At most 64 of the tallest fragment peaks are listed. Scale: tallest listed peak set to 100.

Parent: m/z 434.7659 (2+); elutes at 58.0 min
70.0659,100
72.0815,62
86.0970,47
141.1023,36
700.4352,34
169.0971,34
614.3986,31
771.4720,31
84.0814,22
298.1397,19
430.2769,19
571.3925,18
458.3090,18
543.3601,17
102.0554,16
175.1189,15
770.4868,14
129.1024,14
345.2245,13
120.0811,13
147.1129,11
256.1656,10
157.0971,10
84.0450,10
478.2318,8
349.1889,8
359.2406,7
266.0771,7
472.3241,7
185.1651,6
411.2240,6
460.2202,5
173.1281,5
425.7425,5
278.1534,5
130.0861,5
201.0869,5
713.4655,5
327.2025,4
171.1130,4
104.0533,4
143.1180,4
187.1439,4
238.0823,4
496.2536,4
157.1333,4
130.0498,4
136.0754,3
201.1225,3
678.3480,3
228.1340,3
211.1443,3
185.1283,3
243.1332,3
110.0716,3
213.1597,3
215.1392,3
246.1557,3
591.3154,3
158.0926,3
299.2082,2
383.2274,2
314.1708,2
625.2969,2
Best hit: PAEILGLR, probability 99%
Mods: none; Elemental formula: C39H69N11O11; Theoretical neutral mass: 867.5178 Da; Intensity explained: 54%; Observed mass: 867.517 Da
Annotation: 70.0659 is P immonium, 84.0450 is E-H2O immonium, 86.0970 is L/I immonium, 102.0554 is E immonium, 141.1023 is a2, 143.1180 is LG-CO internal, 158.0926 is y1-NH3, 169.0971 is b2, 171.1130 is LG internal, 175.1189 is y1, 201.0869 is AE internal, 215.1392 is EI-CO internal, 243.1332 is EI internal, 298.1397 is b3, 314.1708 is AEI internal, 345.2245 is y3, 383.2274 is a4, 411.2240 is b4, 458.3090 is y4, 571.3925 is y5, 700.4352 is y6, 771.4720 is y7

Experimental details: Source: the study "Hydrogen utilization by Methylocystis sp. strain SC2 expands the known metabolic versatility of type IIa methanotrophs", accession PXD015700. The sample comes from Methylocystis hydrogenophila. The sample: strain: SC2; material: cells. Digestion protease: trypsin. Instrument = Q Exactive.